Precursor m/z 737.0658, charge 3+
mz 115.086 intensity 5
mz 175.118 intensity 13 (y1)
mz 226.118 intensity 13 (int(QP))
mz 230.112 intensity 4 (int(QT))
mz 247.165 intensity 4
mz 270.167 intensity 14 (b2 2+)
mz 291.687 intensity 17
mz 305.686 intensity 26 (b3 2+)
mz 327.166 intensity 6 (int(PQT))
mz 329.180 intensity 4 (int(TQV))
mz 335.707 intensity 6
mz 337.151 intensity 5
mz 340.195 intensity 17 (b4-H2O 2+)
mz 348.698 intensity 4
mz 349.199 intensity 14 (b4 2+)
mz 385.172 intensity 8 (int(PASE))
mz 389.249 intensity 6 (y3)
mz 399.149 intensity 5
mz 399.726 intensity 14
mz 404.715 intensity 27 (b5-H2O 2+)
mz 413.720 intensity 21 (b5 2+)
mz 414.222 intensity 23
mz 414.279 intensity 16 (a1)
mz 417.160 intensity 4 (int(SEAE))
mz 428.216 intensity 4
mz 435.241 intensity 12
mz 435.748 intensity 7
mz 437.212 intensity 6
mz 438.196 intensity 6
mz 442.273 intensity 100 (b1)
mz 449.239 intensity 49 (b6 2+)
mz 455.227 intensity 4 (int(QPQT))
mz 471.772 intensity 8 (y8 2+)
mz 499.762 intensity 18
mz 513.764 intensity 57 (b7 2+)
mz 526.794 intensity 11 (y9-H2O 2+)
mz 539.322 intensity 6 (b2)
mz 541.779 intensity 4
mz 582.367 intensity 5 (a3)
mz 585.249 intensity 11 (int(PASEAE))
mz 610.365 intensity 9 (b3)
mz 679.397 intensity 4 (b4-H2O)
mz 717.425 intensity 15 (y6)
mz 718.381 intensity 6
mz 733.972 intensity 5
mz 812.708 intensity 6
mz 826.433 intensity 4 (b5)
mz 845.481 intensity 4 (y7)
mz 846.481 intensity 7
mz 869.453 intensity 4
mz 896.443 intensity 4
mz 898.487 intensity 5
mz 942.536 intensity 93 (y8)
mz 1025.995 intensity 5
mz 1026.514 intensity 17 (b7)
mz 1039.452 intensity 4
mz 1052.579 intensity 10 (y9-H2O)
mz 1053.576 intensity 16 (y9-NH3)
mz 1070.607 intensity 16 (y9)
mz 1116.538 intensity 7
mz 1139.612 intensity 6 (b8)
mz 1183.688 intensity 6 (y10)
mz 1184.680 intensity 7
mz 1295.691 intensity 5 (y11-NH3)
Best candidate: (tmtpro)-HPASEAEIQPQTQVTLR (near certain)
Chemical formula: C89[13C]7H158N26[15N]2O31
Calculated monoisotopic mass: 2208.1823 Da
Intensity explained: 76%
Cleavages seen: 13 of 16
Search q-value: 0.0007
Protein's organism: Homo sapiens

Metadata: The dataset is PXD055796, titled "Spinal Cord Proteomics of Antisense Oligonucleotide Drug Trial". The sample was obtained from Homo sapiens. Sample details: run type: fraction series; material: spinal cord tissue; extract: high-pH reversed-phase peptide fraction; fraction: 54. The peptides come from proteins digested with trypsin. Data were collected with HCD fragmentation on Orbitrap Astral.